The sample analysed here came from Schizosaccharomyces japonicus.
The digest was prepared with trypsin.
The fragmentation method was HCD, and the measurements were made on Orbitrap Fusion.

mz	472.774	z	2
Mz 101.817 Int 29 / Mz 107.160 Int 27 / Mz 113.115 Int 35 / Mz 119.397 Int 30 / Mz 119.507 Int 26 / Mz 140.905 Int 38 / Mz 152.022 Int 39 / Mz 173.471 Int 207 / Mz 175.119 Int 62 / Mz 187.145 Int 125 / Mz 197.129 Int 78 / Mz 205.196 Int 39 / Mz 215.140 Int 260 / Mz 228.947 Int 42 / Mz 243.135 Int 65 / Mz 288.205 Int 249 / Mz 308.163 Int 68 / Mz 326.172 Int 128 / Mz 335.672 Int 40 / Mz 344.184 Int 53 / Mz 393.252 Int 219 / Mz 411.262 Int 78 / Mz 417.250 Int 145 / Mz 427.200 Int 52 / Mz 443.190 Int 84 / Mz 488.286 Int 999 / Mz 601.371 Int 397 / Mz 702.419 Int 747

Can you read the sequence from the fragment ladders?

The neutral mass calculated from the precursor m/z 472.774 and charge 2+ is 943.533 Da.

y ions: C-terminus first, starting mass water plus a proton (19.018):
y1 175.119: +156.101 = R
y2 288.205: +113.086 = L/I
y3 417.250: +129.045 = E
y4 488.286: +71.036 = A
y5 601.371: +113.085 = L/I
y6 702.419: +101.048 = T
Final y -> MH+: 242.12 = a mass that would fit E + L/I, or K + N

In the b series, reading runs from the N-terminus and begins at a proton (1.007):
b2 243.135: +242.128 = a mass that would fit E + L/I, or K + N
b3 344.184: +101.049 = T

Putting the steps together: [gap 242.128]TLAELR. This is not a full sequence. Each L may be isoleucine.

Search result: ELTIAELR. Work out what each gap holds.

The gap of 242.128 is EL, calculated 242.127.
Peptide mass: 943.534 Da (calculated).

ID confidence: 99%
Peak assignments: y1 at 175.119 | y2 at 288.205 | y3 at 417.250 | y4 at 488.286 | y5 at 601.371 | y6 at 702.419 | b2 at 243.135 | b3 at 344.184 | b3-H2O at 326.172 | a2 at 215.140